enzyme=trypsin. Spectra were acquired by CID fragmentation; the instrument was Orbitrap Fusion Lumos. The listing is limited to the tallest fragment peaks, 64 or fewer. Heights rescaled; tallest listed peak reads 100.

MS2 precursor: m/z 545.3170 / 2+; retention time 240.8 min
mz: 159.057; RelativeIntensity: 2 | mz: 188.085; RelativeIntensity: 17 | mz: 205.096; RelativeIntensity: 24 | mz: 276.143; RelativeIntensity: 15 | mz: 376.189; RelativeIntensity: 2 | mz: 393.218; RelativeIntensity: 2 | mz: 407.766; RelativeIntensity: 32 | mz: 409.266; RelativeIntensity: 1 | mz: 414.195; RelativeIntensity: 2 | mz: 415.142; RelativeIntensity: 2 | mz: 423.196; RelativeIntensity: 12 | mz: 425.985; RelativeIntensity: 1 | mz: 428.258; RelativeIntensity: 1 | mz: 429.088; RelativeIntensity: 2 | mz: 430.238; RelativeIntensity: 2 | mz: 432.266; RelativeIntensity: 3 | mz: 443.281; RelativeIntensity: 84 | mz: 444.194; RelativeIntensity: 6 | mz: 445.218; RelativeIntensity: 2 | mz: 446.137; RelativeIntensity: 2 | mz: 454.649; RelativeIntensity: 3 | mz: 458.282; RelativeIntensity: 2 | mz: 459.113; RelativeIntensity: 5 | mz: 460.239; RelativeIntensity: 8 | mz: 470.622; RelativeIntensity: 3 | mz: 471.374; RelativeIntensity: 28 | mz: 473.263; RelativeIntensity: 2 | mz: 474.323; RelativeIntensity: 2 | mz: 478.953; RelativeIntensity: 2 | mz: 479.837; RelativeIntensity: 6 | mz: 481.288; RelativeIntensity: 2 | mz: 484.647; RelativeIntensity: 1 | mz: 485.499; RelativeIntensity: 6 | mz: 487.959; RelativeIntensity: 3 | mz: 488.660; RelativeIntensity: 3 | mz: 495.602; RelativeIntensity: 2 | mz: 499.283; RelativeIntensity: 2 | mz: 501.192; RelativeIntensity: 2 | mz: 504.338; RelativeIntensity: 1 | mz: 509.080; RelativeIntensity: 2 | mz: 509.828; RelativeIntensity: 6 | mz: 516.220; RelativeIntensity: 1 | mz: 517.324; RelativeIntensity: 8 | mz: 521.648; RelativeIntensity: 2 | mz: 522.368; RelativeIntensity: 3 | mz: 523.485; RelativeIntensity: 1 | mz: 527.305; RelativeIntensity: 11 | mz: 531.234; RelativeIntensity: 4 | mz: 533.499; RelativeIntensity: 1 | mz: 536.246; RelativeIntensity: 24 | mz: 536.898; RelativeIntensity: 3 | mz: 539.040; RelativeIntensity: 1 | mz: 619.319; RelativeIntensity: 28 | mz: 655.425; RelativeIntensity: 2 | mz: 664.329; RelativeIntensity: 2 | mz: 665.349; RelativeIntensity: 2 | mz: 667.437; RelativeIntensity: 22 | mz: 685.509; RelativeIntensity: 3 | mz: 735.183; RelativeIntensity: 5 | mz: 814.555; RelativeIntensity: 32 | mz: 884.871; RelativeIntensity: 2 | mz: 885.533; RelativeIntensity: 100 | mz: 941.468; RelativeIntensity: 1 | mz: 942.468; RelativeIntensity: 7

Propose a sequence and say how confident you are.
1) [TMT6plex]-AGIPVFAW, very high

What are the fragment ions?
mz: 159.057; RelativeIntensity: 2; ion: unknown | mz: 188.085; RelativeIntensity: 17; ion: unknown | mz: 205.096; RelativeIntensity: 24; ion: y1 | mz: 276.143; RelativeIntensity: 15; ion: unknown | mz: 376.189; RelativeIntensity: 2; ion: unknown | mz: 393.218; RelativeIntensity: 2; ion: unknown | mz: 407.766; RelativeIntensity: 32; ion: unknown | mz: 409.266; RelativeIntensity: 1; ion: unknown | mz: 414.195; RelativeIntensity: 2; ion: unknown | mz: 415.142; RelativeIntensity: 2; ion: unknown | mz: 423.196; RelativeIntensity: 12; ion: y3 | mz: 425.985; RelativeIntensity: 1; ion: unknown | mz: 428.258; RelativeIntensity: 1; ion: unknown | mz: 429.088; RelativeIntensity: 2; ion: unknown | mz: 430.238; RelativeIntensity: 2; ion: unknown | mz: 432.266; RelativeIntensity: 3; ion: unknown | mz: 443.281; RelativeIntensity: 84; ion: unknown | mz: 444.194; RelativeIntensity: 6; ion: unknown | mz: 445.218; RelativeIntensity: 2; ion: unknown | mz: 446.137; RelativeIntensity: 2; ion: unknown | mz: 454.649; RelativeIntensity: 3; ion: unknown | mz: 458.282; RelativeIntensity: 2; ion: unknown | mz: 459.113; RelativeIntensity: 5; ion: unknown | mz: 460.239; RelativeIntensity: 8; ion: unknown | mz: 470.622; RelativeIntensity: 3; ion: unknown | mz: 471.374; RelativeIntensity: 28; ion: unknown | mz: 473.263; RelativeIntensity: 2; ion: unknown | mz: 474.323; RelativeIntensity: 2; ion: unknown | mz: 478.953; RelativeIntensity: 2; ion: unknown | mz: 479.837; RelativeIntensity: 6; ion: unknown | mz: 481.288; RelativeIntensity: 2; ion: unknown | mz: 484.647; RelativeIntensity: 1; ion: unknown | mz: 485.499; RelativeIntensity: 6; ion: unknown | mz: 487.959; RelativeIntensity: 3; ion: unknown | mz: 488.660; RelativeIntensity: 3; ion: unknown | mz: 495.602; RelativeIntensity: 2; ion: unknown | mz: 499.283; RelativeIntensity: 2; ion: unknown | mz: 501.192; RelativeIntensity: 2; ion: unknown | mz: 504.338; RelativeIntensity: 1; ion: unknown | mz: 509.080; RelativeIntensity: 2; ion: unknown | mz: 509.828; RelativeIntensity: 6; ion: unknown | mz: 516.220; RelativeIntensity: 1; ion: unknown | mz: 517.324; RelativeIntensity: 8; ion: unknown | mz: 521.648; RelativeIntensity: 2; ion: unknown | mz: 522.368; RelativeIntensity: 3; ion: unknown | mz: 523.485; RelativeIntensity: 1; ion: unknown | mz: 527.305; RelativeIntensity: 11; ion: unknown | mz: 531.234; RelativeIntensity: 4; ion: unknown | mz: 533.499; RelativeIntensity: 1; ion: unknown | mz: 536.246; RelativeIntensity: 24; ion: unknown | mz: 536.898; RelativeIntensity: 3; ion: unknown | mz: 539.040; RelativeIntensity: 1; ion: unknown | mz: 619.319; RelativeIntensity: 28; ion: y5 | mz: 655.425; RelativeIntensity: 2; ion: unknown | mz: 664.329; RelativeIntensity: 2; ion: unknown | mz: 665.349; RelativeIntensity: 2; ion: unknown | mz: 667.437; RelativeIntensity: 22; ion: b5 | mz: 685.509; RelativeIntensity: 3; ion: unknown | mz: 735.183; RelativeIntensity: 5; ion: unknown | mz: 814.555; RelativeIntensity: 32; ion: unknown | mz: 884.871; RelativeIntensity: 2; ion: unknown | mz: 885.533; RelativeIntensity: 100; ion: b7 | mz: 941.468; RelativeIntensity: 1; ion: unknown | mz: 942.468; RelativeIntensity: 7; ion: unknown